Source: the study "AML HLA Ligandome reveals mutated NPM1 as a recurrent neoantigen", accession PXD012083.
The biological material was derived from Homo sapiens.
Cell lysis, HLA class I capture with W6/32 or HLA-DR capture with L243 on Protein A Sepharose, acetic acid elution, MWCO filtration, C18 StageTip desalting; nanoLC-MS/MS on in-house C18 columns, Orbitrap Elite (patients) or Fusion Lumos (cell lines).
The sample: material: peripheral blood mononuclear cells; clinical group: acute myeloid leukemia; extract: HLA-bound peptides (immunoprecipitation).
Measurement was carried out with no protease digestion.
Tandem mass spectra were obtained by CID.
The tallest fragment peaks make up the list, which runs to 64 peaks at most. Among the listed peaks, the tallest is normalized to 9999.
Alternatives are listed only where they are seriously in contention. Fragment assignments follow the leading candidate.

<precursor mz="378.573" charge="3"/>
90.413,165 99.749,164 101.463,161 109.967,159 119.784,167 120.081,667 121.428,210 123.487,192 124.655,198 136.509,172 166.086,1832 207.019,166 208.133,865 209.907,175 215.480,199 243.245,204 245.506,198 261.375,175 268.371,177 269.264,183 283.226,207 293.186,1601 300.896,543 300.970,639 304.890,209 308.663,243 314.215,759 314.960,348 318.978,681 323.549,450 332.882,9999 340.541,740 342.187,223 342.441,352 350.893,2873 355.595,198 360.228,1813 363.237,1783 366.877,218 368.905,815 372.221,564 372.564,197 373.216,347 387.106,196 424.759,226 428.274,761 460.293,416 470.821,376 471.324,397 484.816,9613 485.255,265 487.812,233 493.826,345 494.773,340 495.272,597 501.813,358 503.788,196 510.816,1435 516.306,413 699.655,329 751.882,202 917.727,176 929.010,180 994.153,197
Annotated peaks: imm. F at 120.081; y1 at 166.086; b5(2+) at 314.215; y3-18 at 360.228; prec-18(3+) at 372.564; b7(2+) at 428.274; y7(2+) at 460.293; b8(2+) at 484.816; y8-18(2+) at 501.813; y8(2+) at 510.816
First choice: ITKRKEVIF, 99%
Modifications: none
Explained intensity: 36%
Bonds covered: 5 of 8
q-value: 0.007
Protein match: Myb/SANT-like DNA-binding domain-containing protein 4 (MSANTD4, Q8NCY6)
Location: 24-32
Protein's organism: Homo sapiens